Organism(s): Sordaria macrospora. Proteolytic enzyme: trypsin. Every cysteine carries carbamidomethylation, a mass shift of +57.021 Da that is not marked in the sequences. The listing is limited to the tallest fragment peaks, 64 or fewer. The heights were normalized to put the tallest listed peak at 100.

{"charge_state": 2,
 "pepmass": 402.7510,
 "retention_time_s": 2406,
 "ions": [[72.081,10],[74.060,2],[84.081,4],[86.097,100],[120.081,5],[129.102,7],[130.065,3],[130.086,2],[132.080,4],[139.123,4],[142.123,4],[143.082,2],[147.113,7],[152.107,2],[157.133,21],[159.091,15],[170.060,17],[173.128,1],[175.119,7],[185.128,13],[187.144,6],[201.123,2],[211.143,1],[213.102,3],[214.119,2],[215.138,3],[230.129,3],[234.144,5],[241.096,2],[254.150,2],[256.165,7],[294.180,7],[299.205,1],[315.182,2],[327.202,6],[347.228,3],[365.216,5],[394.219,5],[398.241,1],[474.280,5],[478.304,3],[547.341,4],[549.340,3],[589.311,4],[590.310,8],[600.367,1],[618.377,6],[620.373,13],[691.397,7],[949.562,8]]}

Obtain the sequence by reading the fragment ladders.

Precursor record: m/z 402.7510 | charge 2+ | neutral mass 803.487 Da.

y-ion series, C-terminus onward, starting at 19.018 (water plus a proton):
y1 147.113: +128.095 = K
y2 294.180: +147.067 = F
y3 365.216: +71.036 = A
y4 478.304: +113.088 = L/I
y5 549.340: +71.036 = A
y6 620.373: +71.033 = A
Interval from the last y ion to the full peptide (MH+): 184.12 = possibly A + L/I

b series, read from the N-terminus, beginning at a proton (1.007):
b2 185.128: +184.121 = possibly A + L/I
b3 256.165: +71.037 = A
b4 327.202: +71.037 = A

Combined: [184.121]AALAFK. These steps give only the mass of each gap. L = Leu or Ile.

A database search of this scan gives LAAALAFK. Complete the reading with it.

184.121 Da is LA, whose residues add up to 184.121.
The whole peptide comes to 803.491 Da, against 803.487 measured.

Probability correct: 0.99
Peak identities: 84.08 imm. K-NH3, 86.10 imm. L/I, 120.08 imm. F, 129.10 y1-H2O+, 130.09 y1-NH3+, 143.08 int(AA), 147.11 y1+, 157.13 a2+, 185.13 b2+, 214.12 int(AAA), 256.17 b3+, 294.18 y2+, 299.21 a4+, 327.20 b4+, 365.22 y3+, 478.30 y4+, 549.34 y5+, 620.37 y6+